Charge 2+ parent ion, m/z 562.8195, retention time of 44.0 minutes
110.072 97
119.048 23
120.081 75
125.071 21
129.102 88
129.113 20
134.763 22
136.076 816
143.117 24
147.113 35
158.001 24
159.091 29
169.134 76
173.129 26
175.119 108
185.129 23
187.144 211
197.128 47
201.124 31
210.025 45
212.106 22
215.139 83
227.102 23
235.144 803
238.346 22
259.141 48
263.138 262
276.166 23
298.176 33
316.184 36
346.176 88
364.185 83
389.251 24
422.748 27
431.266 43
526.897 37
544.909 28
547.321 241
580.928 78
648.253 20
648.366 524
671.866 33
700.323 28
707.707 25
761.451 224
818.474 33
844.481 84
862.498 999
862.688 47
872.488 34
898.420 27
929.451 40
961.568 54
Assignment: YVTLTGTITR [secure]
Modified residues: none
Precursor mass error: +0.6 ppm
Matched intensity: 81%
Cleavages seen: 8 of 9
Measured neutral mass: 1123.624 Da
Order not fixed by the main ion series: G6-T7
Annotated peaks:
175.119  y1
276.166  y2
389.251  y3
547.321  y5
648.366  y6
761.451  y7
862.498  y8
961.568  y9
263.138  b2
364.185  b3
259.141  y2-NH3
844.481  y8-H2O
422.748  y8-H2O^2
346.176  b3-H2O
235.144  a2
173.129  VT-CO internal
187.144  TL-CO internal
197.128  TL-H2O internal
201.124  VT internal
215.139  TL internal
298.176  TLT-H2O internal
316.184  TLT internal
129.113  immonium R
136.076  immonium Y

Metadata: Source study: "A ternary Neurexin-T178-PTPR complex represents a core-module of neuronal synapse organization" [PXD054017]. The study's record names Mus musculus and Rattus norvegicus. Sample conditions: genotype: T178B knockdown (shRNA); treatment: affinity purification with anti-PTPRS; method: Q Exactive HF-X, HCD top25. Proteins were subjected to digestion with trypsin.